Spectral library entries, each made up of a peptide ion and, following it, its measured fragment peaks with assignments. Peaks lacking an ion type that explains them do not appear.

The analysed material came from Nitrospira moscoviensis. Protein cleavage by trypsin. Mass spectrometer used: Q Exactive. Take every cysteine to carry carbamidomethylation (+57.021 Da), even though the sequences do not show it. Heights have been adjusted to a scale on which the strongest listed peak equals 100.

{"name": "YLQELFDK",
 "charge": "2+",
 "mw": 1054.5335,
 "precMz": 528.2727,
 "mz": [892.468, 779.390, 762.364, 761.374, 651.335, 522.290, 409.206, 381.191, 376.185, 371.191, 353.180, 326.170, 277.152, 263.101, 262.139, 258.108, 249.158, 244.128, 243.133, 242.149, 240.097, 230.113, 225.122, 215.138, 147.112, 136.075, 130.086, 129.102, 120.080, 102.055, 101.071, 86.097, 84.081, 84.045],
 "RelativeIntensity": [4, 6, 12, 4, 5, 8, 12, 2, 3, 7, 3, 2, 4, 2, 14, 8, 40, 3, 2, 3, 3, 1, 1, 2, 11, 100, 5, 12, 13, 1, 12, 53, 7, 7],
 "assignment": ["y7", "y6", "y6-17", "y6-18", "y5", "y4", "y3", "y6-18^2", "int. LFD", "int. LQE", "int. LQE-18", "y5^2", "b2", "int. FD", "y2", "int. QE", "a2", "y2-18", "int. EL", "int. LQ", "int. QE-18", "int. QE-28", "int. EL-18", "int. EL-28", "y1", "imm Y", "y1-17", "y1-18", "imm F", "imm E", "imm Q", "imm L/I", "imm K-17", "imm E-18"]}
ID confidence: 0.99

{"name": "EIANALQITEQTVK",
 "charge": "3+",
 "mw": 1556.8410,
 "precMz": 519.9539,
 "mz": [929.492, 818.463, 705.374, 604.326, 499.249, 481.240, 475.288, 458.260, 428.214, 410.202, 359.155, 353.187, 347.227, 341.143, 257.123, 246.180, 225.122, 215.138, 147.112, 130.085, 129.102],
 "RelativeIntensity": [15, 45, 72, 20, 35, 100, 11, 16, 19, 24, 11, 12, 22, 13, 31, 14, 16, 57, 39, 32, 64],
 "assignment": ["y8-17", "y7", "y6", "y5", "b5", "b5-18", "y4", "y4-17", "b4", "b4-18", "int. TEQ", "y6^2", "y3", "int. TEQ-18", "int. ANA", "y2", "b2-18", "a2", "y1", "y1-17", "y1-18"]}
ID confidence: 0.99

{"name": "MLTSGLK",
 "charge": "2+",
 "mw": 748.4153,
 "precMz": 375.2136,
 "mz": [618.378, 600.369, 505.295, 487.285, 404.248, 359.188, 317.216, 260.196, 246.107, 245.129, 242.186, 228.096, 217.136, 147.112, 130.086, 129.102, 104.053, 86.097, 84.081, 74.060],
 "RelativeIntensity": [15, 4, 36, 3, 13, 6, 13, 7, 13, 9, 3, 10, 75, 28, 15, 28, 100, 69, 29, 13],
 "assignment": ["y6", "y6-18", "y5", "y5-18", "y4", "int. LTSG", "y3", "y2", "int. TSG", "b2", "y2-18", "int. TSG-18", "a2", "y1", "y1-17", "y1-18", "imm M", "imm L/I", "imm K-17", "imm T"]}
ID confidence: 0.99